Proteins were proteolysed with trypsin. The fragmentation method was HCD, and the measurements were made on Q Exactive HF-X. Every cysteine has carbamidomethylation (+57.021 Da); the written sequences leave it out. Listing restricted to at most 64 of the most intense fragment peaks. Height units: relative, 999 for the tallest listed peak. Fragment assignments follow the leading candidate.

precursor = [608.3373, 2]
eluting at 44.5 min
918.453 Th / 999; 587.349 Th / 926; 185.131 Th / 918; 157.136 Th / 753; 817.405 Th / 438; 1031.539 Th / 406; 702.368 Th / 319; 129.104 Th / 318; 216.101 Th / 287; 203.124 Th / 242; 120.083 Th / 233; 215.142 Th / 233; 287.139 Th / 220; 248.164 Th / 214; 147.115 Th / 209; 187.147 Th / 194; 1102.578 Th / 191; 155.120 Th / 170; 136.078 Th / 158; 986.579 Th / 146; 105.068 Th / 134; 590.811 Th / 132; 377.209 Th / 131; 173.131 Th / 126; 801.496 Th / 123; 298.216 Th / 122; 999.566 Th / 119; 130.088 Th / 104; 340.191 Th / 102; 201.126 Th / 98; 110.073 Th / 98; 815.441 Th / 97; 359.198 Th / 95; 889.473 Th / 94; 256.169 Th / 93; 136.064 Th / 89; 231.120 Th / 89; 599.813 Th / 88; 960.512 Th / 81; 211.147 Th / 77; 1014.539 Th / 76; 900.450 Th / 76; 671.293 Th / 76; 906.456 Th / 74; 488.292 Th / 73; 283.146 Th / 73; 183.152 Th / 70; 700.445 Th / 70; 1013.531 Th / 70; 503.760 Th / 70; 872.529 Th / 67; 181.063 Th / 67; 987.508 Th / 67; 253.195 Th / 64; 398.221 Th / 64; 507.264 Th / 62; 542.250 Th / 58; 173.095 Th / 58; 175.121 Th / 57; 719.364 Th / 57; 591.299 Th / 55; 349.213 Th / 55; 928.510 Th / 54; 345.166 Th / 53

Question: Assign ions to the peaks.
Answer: 147.12 = y1+ +K, 248.16 = y2+ +T, 377.21 = y3+ +E, 587.35 = y5+ +PI, 817.41 = y7+ +DD, 918.45 = y8+ +T, 1031.54 = y9+ +I, 1102.58 = y10+ +A, 185.13 = b2+ +LA, 298.22 = b3+ +I, 129.10 = y1-H2O+, 130.09 = y1-NH3+, 359.20 = y3-H2O+, 900.45 = y8-H2O+, 1013.53 = y9-H2O+, 507.26 = y9-H2O++, 157.14 = a2+, 183.15 = internal PI-CO, 187.15 = internal IT-CO, 211.15 = internal PI, 215.14 = internal IT, 340.19 = internal PIE, 1014.54 = y9-H2O+ isotope

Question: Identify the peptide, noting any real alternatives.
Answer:
- LAITDDPIETK	very strong
Probable co-eluting peptide: VMNATLVNNLK, charge 2, m/z 608.85; its peaks: 231.12 = b2+, 345.17 = b3+, 488.29 = y4+, 700.45 = y6+, 801.50 = y7+, 872.53 = y8+, 986.58 = y9+